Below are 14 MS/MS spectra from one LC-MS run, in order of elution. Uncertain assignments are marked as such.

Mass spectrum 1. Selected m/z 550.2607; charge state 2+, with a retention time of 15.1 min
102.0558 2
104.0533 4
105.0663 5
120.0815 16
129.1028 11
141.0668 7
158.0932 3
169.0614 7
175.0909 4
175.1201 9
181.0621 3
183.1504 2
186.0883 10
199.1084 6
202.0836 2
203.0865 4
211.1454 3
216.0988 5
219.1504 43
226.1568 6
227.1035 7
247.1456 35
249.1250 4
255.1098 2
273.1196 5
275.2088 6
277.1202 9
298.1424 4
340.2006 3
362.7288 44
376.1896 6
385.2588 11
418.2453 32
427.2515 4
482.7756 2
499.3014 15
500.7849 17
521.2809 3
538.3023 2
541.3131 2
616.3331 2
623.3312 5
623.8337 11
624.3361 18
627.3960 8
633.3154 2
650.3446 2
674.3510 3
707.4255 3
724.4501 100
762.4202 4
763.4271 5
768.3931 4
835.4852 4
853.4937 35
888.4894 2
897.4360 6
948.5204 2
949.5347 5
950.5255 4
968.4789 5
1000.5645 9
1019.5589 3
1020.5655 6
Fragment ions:
175.1201: y1
538.3023: y4
768.3931: y6
897.4360: y7
968.4789: y8
203.0865: b2
158.0932: y1-17
521.2809: y4-17
376.1896: y6-17(2+)
175.0909: a2
102.0558: Imm-E
104.0533: Imm-M
Best candidate: MAETESYLR [0.90]
Calculated monoisotopic mass: 1098.5016 Da | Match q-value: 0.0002 | Neutral mass: 1098.507 Da
Further peaks fit a co-eluting peptide: VFEPKNPLR (2+), giving b2 247.1456, y3 385.2588, y4 499.3014, y5 627.3960, y6 724.4501, y7 853.4937, y8 1000.5645

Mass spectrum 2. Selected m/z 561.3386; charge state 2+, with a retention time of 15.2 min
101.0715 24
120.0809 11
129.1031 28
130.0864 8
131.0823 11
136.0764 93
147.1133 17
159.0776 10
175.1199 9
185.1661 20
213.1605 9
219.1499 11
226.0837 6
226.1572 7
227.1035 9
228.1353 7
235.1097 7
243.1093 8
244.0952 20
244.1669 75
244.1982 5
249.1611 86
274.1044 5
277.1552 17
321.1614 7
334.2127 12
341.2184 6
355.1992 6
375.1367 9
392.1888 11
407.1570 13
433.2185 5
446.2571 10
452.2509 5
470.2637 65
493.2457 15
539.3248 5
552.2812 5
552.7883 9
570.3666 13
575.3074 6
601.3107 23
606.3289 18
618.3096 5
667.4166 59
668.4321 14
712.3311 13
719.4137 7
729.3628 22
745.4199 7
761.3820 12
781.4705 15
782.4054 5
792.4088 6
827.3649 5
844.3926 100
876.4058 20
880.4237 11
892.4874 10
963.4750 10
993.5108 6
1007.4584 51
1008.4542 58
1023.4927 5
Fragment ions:
147.1133: y1
570.3666: y5
667.4166: y6
334.2127: y6(2+)
781.4705: y7
213.1605: b2
341.2184: b3
129.1031: y1-18
130.0864: y1-17
892.4874: y8-17
185.1661: a2
101.0715: Imm-Q
Best candidate: LVQNPPVNLK [0.90]
Calculated monoisotopic mass: 1120.6604 Da | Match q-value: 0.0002 | Neutral mass: 1120.663 Da
Further peaks fit a co-eluting peptide: IYDQMPEPK (2+), giving y2 244.1669, b2 277.1552, y4 470.2637, y6 729.3628, y7 844.3926, y8 1007.4584

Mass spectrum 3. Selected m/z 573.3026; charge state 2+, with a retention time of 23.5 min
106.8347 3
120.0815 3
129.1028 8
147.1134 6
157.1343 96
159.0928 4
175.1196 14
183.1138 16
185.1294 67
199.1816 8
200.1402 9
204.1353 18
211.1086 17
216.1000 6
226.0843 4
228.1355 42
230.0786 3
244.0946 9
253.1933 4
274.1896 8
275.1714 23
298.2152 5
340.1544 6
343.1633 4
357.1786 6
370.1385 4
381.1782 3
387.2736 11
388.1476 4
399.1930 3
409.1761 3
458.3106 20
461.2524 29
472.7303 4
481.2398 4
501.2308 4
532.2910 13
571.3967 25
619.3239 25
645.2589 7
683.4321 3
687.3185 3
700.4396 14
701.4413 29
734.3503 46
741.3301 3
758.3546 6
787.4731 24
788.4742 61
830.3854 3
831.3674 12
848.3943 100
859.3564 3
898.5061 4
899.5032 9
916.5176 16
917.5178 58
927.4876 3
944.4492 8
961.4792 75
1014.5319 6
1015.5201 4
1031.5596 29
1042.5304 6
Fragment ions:
147.1134: y1
204.1353: y2
275.1714: y3
461.2524: y4
532.2910: y5
619.3239: y6
734.3503: y7
848.3943: y8
961.4792: y9
481.2398: y9(2+)
185.1294: b2
298.2152: b3
129.1028: y1-18
830.3854: y8-18
831.3674: y8-17
944.4492: y9-17
472.7303: y9-17(2+)
157.1343: a2
230.0786: int. ND
343.1633: int. LND
388.1476: int. NDSA
159.0928: Imm-W
Best candidate: ALLNDSAWAGK [0.99]
Calculated monoisotopic mass: 1144.5877 Da | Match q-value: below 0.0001 | Neutral mass: 1144.591 Da
Further peaks fit a co-eluting peptide: LNESELALVR (2+), giving y1 175.1196, b2 228.1355, y2 274.1896, b3 357.1786, y3 387.2736, y4 458.3106, y5 571.3967, y6 700.4396, y7 787.4731, y8 916.5176

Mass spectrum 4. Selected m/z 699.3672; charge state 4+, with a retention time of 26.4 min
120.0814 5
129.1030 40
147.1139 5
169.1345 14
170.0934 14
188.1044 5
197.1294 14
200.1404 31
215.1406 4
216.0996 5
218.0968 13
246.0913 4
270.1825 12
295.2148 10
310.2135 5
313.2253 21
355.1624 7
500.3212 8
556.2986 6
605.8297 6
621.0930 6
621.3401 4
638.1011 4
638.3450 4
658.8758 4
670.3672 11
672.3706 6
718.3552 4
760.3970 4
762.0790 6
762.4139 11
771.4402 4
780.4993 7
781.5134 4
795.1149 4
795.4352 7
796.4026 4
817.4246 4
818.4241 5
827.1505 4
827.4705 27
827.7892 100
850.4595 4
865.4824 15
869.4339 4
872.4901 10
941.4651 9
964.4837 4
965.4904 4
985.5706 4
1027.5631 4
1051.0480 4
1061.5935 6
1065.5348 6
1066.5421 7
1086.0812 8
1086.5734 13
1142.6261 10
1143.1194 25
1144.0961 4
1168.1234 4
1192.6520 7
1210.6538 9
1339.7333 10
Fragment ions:
147.1139: y1
500.3212: y4
672.3706: y6
771.4402: y7
872.4901: y8
985.5706: y9
1339.7333: y12
670.3672: y12(2+)
850.4595: y23(3+)
638.1011: y23(4+)
246.0913: b2
129.1030: y1-18
218.0968: a2
120.0814: Imm-F
Best candidate: NMPAAEKPFLEQVPEQITVGDPQKK [0.90]
Calculated monoisotopic mass: 2793.4371 Da | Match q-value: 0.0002 | Neutral mass: 2793.440 Da
Further peaks fit a co-eluting peptide: AKIPVIAVDRPAEGPIVTFVGRDNEK (4+), giving b2 200.1404, b3 313.2253, y6 718.3552, y7 817.4246, y8 964.4837, y9 1065.5348

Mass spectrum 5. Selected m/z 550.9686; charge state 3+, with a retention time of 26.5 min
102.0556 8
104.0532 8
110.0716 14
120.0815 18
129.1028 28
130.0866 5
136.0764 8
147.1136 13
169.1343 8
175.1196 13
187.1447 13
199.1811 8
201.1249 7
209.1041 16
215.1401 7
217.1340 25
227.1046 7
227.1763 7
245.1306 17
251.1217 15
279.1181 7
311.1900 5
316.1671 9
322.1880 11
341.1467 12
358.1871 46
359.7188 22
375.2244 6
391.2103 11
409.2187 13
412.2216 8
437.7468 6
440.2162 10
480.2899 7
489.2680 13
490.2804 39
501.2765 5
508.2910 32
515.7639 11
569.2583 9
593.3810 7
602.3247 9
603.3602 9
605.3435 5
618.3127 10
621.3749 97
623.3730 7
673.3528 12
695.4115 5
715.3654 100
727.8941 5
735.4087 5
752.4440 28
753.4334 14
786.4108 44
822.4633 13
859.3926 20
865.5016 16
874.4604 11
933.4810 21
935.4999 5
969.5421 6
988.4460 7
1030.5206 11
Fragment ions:
147.1136: y1
375.2244: y3
489.2680: y4
618.3127: y5
715.3654: y6
358.1871: y6(2+)
786.4108: y7
933.4810: y8
1030.5206: y9
515.7639: y9(2+)
209.1041: b2
322.1880: b3
409.2187: b4
508.2910: b5
621.3749: b6
311.1900: b6(2+)
359.7188: b7(2+)
865.5016: b8
129.1028: y1-18
130.0866: y1-17
391.2103: b4-18
490.2804: b5-18
603.3602: b6-18
593.3810: a6
201.1249: int. IS
217.1340: int. PF-28
227.1046: int. PE
245.1306: int. PF
316.1671: int. PFA
341.1467: int. PEN
440.2162: int. PENV
569.2583: int. PENVE
102.0556: Imm-E
110.0716: Imm-H
120.0815: Imm-F
Best candidate: AHISVLPFAPENVEK [0.99]
Calculated monoisotopic mass: 1649.8777 Da | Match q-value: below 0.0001 | Neutral mass: 1649.884 Da

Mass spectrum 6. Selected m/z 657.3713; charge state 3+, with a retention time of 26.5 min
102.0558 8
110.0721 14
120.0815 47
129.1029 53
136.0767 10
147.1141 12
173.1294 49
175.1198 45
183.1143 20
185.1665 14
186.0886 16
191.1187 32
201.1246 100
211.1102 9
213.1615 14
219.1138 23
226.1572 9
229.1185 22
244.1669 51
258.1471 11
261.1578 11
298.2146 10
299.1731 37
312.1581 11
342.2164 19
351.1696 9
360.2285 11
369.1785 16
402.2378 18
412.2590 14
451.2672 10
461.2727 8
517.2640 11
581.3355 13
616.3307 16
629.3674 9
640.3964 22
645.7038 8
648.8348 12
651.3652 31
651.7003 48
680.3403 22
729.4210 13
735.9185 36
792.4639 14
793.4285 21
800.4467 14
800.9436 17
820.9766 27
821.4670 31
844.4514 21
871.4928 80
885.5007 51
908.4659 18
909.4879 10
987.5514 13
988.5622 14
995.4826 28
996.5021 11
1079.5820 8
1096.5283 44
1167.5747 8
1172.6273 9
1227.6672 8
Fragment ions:
147.1141: y1
461.2727: y4
629.3674: y11(2+)
800.4467: y14(2+)
885.5007: y16(2+)
201.1246: b2
258.1471: b3
129.1029: y1-18
183.1143: b2-18
173.1294: a2
651.3652: parent-18(3+)
651.7003: parent-17(3+)
102.0558: Imm-E
800.9436: y14(2+) 13C
Best candidate: SLGLADRDQVDILIKGEK [0.80]
Neutral mass: 1969.092 Da

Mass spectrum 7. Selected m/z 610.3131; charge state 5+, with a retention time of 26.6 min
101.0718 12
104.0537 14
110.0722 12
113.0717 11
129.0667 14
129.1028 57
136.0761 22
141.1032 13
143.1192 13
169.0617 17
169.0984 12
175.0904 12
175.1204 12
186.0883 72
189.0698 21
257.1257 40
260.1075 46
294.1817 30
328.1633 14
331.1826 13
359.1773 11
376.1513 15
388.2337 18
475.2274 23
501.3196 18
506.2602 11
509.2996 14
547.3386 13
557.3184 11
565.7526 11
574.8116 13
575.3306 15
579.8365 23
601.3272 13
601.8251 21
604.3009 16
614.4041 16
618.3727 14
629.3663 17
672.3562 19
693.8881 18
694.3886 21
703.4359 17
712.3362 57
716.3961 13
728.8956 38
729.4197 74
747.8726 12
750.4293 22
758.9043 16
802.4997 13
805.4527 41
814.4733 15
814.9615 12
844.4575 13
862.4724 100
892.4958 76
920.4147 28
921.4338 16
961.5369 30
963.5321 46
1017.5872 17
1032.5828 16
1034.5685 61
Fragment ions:
294.1817: y2
506.2602: y4
920.4147: y8
712.3362: y12(2+)
475.2274: y12(3+)
129.0667: b2
186.0883: b3
672.3562: b13(2+)
728.8956: b14(2+)
129.1028: y1-18
101.0718: a2
376.1513: int. PYD
104.0537: Imm-M
136.0761: Imm-Y
Best candidate: AGGQVTKLDKVMDLPAPYDKPGMEPDFK [0.90]
Calculated monoisotopic mass: 3046.5144 Da | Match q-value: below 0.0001 | Neutral mass: 3046.529 Da
Further peaks fit a co-eluting peptide: GQAAYDLLAAAR (2+), giving y1 175.1204, b3 257.1257, b4 328.1633, y4 388.2337, y5 501.3196, y6 614.4041, y8 892.4958, y9 963.5321, y10 1034.5685

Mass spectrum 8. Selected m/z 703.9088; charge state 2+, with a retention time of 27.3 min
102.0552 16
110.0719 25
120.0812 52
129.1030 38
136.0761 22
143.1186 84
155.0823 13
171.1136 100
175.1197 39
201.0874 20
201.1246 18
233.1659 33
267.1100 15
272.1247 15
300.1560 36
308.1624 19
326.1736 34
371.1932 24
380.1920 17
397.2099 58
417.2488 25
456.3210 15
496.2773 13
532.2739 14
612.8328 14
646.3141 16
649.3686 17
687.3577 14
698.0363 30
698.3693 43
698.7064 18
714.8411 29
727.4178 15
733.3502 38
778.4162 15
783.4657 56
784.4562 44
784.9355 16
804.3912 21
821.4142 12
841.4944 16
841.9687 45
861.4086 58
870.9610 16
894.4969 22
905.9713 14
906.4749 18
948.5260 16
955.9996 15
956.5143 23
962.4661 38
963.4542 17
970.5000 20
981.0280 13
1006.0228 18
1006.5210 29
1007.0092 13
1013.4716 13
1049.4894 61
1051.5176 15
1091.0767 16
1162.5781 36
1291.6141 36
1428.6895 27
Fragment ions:
456.3210: y4
783.4657: y7
326.1736: b3
397.2099: b4
496.2773: b5
129.1030: y1-18
894.4969: y8-17
308.1624: b3-18
102.0552: Imm-E
Best candidate: [-17.0265]-QTIAVQPETPVLK [0.90]
Calculated monoisotopic mass: 1405.7817 Da | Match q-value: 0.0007 | Neutral mass: 1405.803 Da
Further peaks fit a co-eluting peptide: VAEAVVLHEISTGASNDLER (3+), giving b2 171.1136, y1 175.1197, b3 300.1560, b4 371.1932, y3 417.2488, y4 532.2739, y6 733.3502, y7 804.3912, y8 861.4086, b9 948.5260, y9 962.4661, y10 1049.4894, y11 1162.5781, y12 1291.6141

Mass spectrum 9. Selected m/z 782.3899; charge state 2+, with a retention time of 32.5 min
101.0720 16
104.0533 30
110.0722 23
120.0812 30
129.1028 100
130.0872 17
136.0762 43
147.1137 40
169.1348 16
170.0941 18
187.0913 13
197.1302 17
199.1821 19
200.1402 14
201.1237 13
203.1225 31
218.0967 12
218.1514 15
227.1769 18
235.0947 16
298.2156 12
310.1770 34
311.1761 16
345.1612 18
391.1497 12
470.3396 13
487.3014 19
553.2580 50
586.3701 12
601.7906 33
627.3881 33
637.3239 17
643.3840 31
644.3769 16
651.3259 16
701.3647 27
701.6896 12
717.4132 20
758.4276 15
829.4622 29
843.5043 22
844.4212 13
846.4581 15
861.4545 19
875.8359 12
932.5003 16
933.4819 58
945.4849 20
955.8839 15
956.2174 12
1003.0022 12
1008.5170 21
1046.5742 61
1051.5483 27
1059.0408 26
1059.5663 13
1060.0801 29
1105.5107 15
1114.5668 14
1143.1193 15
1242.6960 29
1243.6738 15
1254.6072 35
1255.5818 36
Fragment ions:
147.1137: y1
310.1770: y2
651.3259: y10(2+)
861.4545: b7
1008.5170: b8
1254.6072: b10
129.1028: y1-18
130.0872: y1-17
844.4212: b7-17
104.0533: Imm-M
120.0812: Imm-F
136.0762: Imm-Y
Best candidate: FDRDLTLFMDYK [0.90]
Calculated monoisotopic mass: 1562.7439 Da | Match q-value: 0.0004 | Neutral mass: 1562.765 Da
Further peaks fit a co-eluting peptide: MVNIAMHGHNPVLSEMVVAAAR (3+), giving b3 345.1612, y5 487.3014, y6 586.3701, y7 717.4132, y8 846.4581, y9 933.4819, y10 1046.5742, b10 1105.5107, y12 1242.6960

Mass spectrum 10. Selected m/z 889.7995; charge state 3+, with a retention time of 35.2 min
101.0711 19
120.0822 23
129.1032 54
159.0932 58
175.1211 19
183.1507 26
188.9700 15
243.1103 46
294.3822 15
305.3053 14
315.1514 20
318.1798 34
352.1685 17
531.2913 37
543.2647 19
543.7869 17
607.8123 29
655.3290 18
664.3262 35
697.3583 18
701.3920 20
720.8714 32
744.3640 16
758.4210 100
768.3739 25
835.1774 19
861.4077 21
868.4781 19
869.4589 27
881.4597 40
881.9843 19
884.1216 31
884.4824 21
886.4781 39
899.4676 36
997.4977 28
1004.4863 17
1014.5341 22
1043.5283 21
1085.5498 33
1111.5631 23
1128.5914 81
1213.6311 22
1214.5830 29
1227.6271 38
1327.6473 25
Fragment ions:
318.1798: y3
531.2913: y5
701.3920: y7
758.4210: y8
886.4781: y9
1014.5341: y10
1128.5914: y11
1227.6271: y12
899.4676: b8
1085.5498: b9
1327.6473: b11
664.3262: b11(2+)
720.8714: b12(2+)
129.1032: y1-18
869.4589: y9-17
997.4977: y10-17
1111.5631: y11-17
768.3739: b7-18
881.4597: b8-18
655.3290: b11-18(2+)
884.1216: parent-17(3+)
243.1103: int. QN
101.0711: Imm-Q
159.0932: Imm-W
Best candidate: LVHDGYTLWQNLVNQQGGLNVNGK [0.90]
Calculated monoisotopic mass: 2666.3565 Da | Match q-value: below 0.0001 | Neutral mass: 2666.377 Da

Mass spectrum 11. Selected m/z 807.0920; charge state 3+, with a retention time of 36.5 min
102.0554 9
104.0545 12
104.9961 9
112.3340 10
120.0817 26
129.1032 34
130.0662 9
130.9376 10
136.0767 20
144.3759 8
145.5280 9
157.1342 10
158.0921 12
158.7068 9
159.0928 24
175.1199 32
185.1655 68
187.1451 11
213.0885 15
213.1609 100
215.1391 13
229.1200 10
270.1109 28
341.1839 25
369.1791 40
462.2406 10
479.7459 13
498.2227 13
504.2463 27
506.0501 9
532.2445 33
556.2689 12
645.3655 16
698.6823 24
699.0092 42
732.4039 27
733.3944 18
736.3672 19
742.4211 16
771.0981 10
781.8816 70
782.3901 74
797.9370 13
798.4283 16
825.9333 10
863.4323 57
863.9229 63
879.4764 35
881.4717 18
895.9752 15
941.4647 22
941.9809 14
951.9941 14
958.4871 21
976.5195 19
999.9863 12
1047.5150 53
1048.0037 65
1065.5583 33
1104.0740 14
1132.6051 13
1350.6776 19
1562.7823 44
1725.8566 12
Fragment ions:
175.1199: y1
645.3655: y6
732.4039: y7
879.4764: y8
1065.5583: y9
1350.6776: y12
1562.7823: y14
781.8816: y14(2+)
1725.8566: y15
863.4323: y15(2+)
941.4647: y17(2+)
1047.5150: y19(2+)
736.3672: y20(3+)
213.1609: b2
158.0921: y1-17
999.9863: b19-18(2+)
185.1655: a2
213.0885: int. PD
229.1200: int. EV
270.1109: int. PDG
369.1791: int. PDGV
498.2227: int. PDGEV
532.2445: int. PDGVY
102.0554: Imm-E
120.0817: Imm-F
136.0767: Imm-Y
159.0928: Imm-W
782.3901: y14(2+) 13C
Best candidate: LVLPDGVYPDGEVWFSGGKIDR [0.90]
Calculated monoisotopic mass: 2418.2220 Da | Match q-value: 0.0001 | Neutral mass: 2418.254 Da

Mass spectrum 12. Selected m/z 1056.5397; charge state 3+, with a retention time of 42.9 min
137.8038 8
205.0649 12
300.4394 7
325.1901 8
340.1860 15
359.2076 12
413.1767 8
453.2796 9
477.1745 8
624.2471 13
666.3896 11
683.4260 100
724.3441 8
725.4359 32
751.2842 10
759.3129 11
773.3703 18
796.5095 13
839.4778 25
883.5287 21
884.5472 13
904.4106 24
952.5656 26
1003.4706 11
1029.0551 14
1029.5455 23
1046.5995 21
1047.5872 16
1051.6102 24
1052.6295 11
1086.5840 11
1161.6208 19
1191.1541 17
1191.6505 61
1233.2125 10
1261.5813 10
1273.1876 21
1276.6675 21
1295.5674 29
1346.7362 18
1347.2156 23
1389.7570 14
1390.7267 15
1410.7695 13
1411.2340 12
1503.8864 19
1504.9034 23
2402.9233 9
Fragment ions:
683.4260: y6
796.5095: y7
883.5287: y8
1046.5995: y9
1161.6208: y10
1276.6675: y11
1389.7570: y12
1029.0551: y18(2+)
1191.1541: y21(2+)
205.0649: b2
477.1745: b6
624.2471: b7
666.3896: y6-17
413.1767: b6-64
325.1901: int. PLN
Best candidate: M[+15.9949]GGSGAFYPLNPKVDDILDDYSIPLGQIR [0.90]
Calculated monoisotopic mass: 3166.5645 Da | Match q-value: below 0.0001 | Neutral mass: 3166.597 Da
Further peaks fit a co-eluting peptide: IMRQEDM[+15.9949]PFMPDGTPIEIVLNPLGVPSR (3+), giving y3 359.2076, y7 725.4359, b6 773.3703, y8 839.4778, y9 952.5656, b10 1295.5674

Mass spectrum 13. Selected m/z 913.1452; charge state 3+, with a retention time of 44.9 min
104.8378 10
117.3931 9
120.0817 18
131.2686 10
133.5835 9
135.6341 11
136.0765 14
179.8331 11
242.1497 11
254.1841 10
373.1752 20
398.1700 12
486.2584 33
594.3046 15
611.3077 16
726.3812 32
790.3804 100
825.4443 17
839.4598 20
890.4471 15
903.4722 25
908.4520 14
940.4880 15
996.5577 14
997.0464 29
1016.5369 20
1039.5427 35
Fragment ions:
790.3804: y6
903.4722: y7
1016.5369: y8
373.1752: b4
486.2584: b5
825.4443: b8
940.4880: b9
1039.5427: b10
726.3812: y6-64
398.1700: int. PGQD
Best candidate: TGVDLPELDVPGQDLTALLPEEM[+15.9949]LR [0.90]
Calculated monoisotopic mass: 2736.3892 Da | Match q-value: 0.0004 | Neutral mass: 2736.414 Da

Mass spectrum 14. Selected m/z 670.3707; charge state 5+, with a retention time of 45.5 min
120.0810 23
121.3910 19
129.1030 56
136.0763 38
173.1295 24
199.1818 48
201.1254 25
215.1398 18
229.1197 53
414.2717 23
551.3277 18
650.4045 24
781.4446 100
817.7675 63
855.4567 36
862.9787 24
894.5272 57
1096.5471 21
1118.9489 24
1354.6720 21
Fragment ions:
414.2717: y4
551.3277: y5
650.4045: y6
781.4446: y7
894.5272: y8
229.1197: b2
129.1030: y1-18
201.1254: a2
120.0810: Imm-F
Best candidate: IDATTDPKGAVANLVEKVFQENIIMVHPAVK [0.60]
Neutral mass: 3346.817 Da

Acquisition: The sample originates from Acididesulfobacillus acetoxydans. Recorded for this sample: strain: DSM 29876; material: cells; medium: anoxic basal medium with glycerol and yeast extract; time: mid-exponential phase; treatment: nitrate as electron acceptor (20 mM nitrate). Proteins were digested with trypsin. Spectra were recorded on Orbitrap Exploris 480 using HCD fragmentation.